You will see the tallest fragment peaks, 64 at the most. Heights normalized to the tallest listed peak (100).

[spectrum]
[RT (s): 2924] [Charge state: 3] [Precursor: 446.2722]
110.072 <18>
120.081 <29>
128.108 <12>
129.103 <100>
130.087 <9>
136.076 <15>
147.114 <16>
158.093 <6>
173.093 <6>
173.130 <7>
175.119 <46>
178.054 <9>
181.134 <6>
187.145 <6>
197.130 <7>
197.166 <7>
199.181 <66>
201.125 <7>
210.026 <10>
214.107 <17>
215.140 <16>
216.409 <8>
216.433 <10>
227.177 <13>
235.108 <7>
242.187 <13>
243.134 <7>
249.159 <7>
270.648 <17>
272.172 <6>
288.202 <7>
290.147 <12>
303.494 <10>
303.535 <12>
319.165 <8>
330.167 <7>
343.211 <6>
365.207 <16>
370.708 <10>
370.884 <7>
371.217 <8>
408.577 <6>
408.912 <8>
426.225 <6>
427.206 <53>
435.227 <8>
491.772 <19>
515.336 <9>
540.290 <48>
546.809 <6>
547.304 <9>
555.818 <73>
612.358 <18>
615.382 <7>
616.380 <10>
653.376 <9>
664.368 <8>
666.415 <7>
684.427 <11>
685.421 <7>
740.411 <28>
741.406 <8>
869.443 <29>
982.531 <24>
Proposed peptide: LLKLESILHDR, probability 0.99
Modified residues: none | Calculated monoisotopic mass: 1335.7874 Da | Precursor error: +5.5 ppm | Explained intensity: 64% | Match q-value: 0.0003 | Protein: ATP-dependent protease ATP-binding subunit ClpC (clpC, A0ABT6T926) | Neutral mass: 1335.795 Da | Order not shown by the fragments: none
Annotation:
110.072,Imm-H
158.093,y_1-NH3
173.130,internal SI-CO
175.119,y_1
199.181,a_2
201.125,internal SI
214.107,y_3^2
215.140,internal LE-CO
227.177,b_2
242.187,internal LK
243.134,internal LE
270.648,y_4^2
290.147,y_2
330.167,internal LES
370.708,y_6^2
370.884,y_9^3
371.217,y_9^3 M+1
408.577,y_10^3
408.912,y_10^3 M+1
426.225,y_7-H2O^2
427.206,y_3
435.227,y_7^2
491.772,y_8^2
515.336,b_9-H2O^2
540.290,y_4
546.809,y_9-H2O^2
547.304,y_9-NH3^2
555.818,y_9^2
612.358,y_10^2
653.376,y_5
666.415,b_6-H2O
684.427,b_6
740.411,y_6
869.443,y_7
982.531,y_8

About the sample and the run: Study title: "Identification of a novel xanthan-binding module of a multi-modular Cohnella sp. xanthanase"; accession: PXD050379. The biological source of the sample is Cohnella sp. Recorded for this sample: strain: 56 VKM B-36720; genome: JAZDQE000000000; material: culture supernatant (secretome); extract: in-gel tryptic digest. Protein cleavage by trypsin. Spectra from Q Exactive HF, fragmentation method HCD.